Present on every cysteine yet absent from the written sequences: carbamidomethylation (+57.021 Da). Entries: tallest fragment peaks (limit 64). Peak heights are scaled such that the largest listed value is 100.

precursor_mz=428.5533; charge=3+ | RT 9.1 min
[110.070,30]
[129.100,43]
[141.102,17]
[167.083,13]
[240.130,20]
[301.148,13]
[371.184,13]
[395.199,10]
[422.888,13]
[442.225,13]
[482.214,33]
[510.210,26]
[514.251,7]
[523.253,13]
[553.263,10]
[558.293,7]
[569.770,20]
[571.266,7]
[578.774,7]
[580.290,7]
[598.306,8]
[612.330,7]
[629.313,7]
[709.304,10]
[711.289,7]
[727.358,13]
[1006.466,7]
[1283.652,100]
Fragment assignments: 1283.652 = parent; 110.070 = immonium H; 240.130 = b2-NH3; 569.770 = y11-NH3^2; 301.148 = y3; 514.251 = y10^2; 558.293 = y5
ID: KQFGGHAEKPAN
Chance of being right: 90%
Chemical formula: C56H86N18O17 | Theoretical neutral mass: 1282.6418 Da | Precursor error: -2.9 ppm | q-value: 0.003 | Observed mass: 1282.638 Da

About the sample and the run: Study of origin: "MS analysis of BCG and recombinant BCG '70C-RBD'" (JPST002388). Sample details: organism: Mycobacterium bovis BCG; medium: Sauton medium; extract: SDS-PAGE gel band, in-gel trypsin digest. enzyme=trypsin. The instrument was TripleTOF 5600.